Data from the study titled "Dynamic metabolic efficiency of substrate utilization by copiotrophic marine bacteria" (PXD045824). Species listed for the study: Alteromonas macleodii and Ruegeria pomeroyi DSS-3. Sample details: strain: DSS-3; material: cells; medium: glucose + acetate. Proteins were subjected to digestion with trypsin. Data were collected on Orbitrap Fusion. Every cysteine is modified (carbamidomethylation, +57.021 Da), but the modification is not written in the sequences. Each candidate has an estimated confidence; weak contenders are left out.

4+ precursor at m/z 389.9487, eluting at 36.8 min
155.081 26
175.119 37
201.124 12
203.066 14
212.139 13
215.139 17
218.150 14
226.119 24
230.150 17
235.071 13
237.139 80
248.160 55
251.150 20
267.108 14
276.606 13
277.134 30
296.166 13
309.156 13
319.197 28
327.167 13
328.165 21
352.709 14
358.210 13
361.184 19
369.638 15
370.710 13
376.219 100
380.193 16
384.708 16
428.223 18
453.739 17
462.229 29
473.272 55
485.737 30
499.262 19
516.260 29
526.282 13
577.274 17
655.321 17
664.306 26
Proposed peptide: M[Oxidation]KLHELSDNPGATK
Confidence: high, 99%
Modifications: oxidation on M1 | Molecular formula: C65H109N19O23S | Monoisotopic mass: 1555.7664 Da | Precursor mass error: -0.5 ppm | Explained intensity: 64% | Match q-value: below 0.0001 | Organism: Ruegeria pomeroyi | Neutral mass: 1555.766 Da
Annotation:
| m/z | ion |
|---|---|
| 155.08 | int PG |
| 201.12 | int LS |
| 203.07 | int SD |
| 212.14 | b2-CH4SO |
| 226.12 | int PGA |
| 230.15 | y2-H2O |
| 237.14 | y5++ |
| 248.16 | y2 |
| 251.15 | int LH |
| 267.11 | int HE |
| 319.20 | y3 |
| 327.17 | int PGAT |
| 328.17 | b5++ |
| 358.21 | y4-H2O |
| 376.22 | y4 |
| 380.19 | int LHE |
| 384.71 | b6++ |
| 428.22 | b7++ |
| 473.27 | y5 |
| 485.74 | b8++ |
| 526.28 | b4 |
| 655.32 | b5 |